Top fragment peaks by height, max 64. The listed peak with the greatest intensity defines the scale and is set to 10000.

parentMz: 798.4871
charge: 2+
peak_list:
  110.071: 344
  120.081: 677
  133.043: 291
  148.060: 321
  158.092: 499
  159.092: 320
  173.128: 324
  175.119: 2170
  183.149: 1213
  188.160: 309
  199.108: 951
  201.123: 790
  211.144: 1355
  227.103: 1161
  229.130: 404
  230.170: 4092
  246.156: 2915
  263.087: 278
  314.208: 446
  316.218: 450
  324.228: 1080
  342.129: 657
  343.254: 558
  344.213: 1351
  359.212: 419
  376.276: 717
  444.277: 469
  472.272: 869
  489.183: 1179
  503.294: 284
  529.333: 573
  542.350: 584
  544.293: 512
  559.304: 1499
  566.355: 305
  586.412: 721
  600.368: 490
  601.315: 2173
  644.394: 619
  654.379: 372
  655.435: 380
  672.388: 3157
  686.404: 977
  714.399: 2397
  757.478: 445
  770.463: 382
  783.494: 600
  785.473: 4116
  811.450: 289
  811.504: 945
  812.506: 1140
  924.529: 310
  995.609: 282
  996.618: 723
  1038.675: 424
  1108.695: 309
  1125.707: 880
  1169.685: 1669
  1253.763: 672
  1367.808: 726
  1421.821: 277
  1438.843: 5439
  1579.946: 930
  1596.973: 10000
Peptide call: (tmt)-NQSLIPLLLEAR
How sure: firm
Other possibilities: nothing close
Cleavages seen: 9 of 11
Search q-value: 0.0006
Protein: Ankyrin repeat domain-containing protein 22 (ANKRD22, Q5VYY1)
Residues: 147-158
Precursor neutral mass: 1594.960 Da
Order taken from the database: P6-L7, L9-E10
Assignments: y1 (175.119) | y2 (246.156) | y7 (811.504) | b1 (344.213) | b2 (472.272) | b3 (559.304) | b4 (672.388) | b5 (785.473) | b7 (995.609) | b8 (1108.695) | y1-NH3 (158.092) | y2-NH3 (229.130) | b4-H2O (654.379) | a1 (316.218) | a2 (444.277) | a4 (644.394) | a5 (757.478) | int. SLI (314.208) | int. LIP (324.228) | int. PLLLE (566.355) | tag ion (230.170)

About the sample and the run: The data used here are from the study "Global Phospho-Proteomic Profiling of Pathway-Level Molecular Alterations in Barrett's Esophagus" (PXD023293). Biological source: Homo sapiens. Recorded for this sample: material: esophageal biopsy; multiplexed: Barrett's esophagus, paired adjacent normal and non-Barrett's control biopsies. The protease used was trypsin. MS instrument: Q Exactive HF-X. Fragment m/z values are singly charged equivalents where a charge could be assigned, and as recorded otherwise.